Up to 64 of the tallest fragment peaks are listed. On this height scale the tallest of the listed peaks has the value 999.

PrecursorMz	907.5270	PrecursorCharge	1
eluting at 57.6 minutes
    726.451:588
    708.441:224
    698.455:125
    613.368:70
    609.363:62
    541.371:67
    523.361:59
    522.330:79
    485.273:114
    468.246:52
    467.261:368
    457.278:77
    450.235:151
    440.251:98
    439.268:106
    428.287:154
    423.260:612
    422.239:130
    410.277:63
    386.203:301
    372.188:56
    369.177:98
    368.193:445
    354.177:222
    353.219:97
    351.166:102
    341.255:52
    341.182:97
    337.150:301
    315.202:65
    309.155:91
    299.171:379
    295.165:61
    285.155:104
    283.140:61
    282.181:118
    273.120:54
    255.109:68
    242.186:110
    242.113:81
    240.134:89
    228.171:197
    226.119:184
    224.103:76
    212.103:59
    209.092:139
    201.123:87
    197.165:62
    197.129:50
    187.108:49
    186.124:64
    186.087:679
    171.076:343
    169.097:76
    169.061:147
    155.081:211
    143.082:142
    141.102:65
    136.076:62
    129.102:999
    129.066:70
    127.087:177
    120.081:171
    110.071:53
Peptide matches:
#1 GQLSVKLY (confident, 99%)
PTMs: none | Formula: C42H70N10O12 | Monoisotopic mass: 906.5175 Da | Intensity explained: 50% | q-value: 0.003 | Organism: Homo sapiens | Observed mass: 906.520 Da
Assigned peaks: imm. Y = 136.08 | int. SV-H2O = 169.10 | b2 = 186.09 | int. SV = 187.11 | int. LS = 201.12 | int. VK = 228.17 | int. KL = 242.19 | y2 = 295.17 | b3 = 299.17 | int. SVK = 315.20 | int. VKL = 341.26 | b4-H2O = 368.19 | b4-NH3 = 369.18 | b4 = 386.20 | y3 = 423.26 | int. LSVK = 428.29 | a5 = 457.28 | b5-H2O = 467.26 | b5-NH3 = 468.25 | b5 = 485.27 | y4 = 522.33 | y5 = 609.36 | b6 = 613.37 | a7 = 698.46 | b7-H2O = 708.44 | b7 = 726.45

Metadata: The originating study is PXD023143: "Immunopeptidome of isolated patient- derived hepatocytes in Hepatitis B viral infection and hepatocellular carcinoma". The origin of the sample is Homo sapiens. Experimental condition: extract: HLA-I bound peptides (immunoprecipitation). The peptides were not produced by a protease digestion step. These are HCD spectra acquired on Orbitrap Fusion Lumos.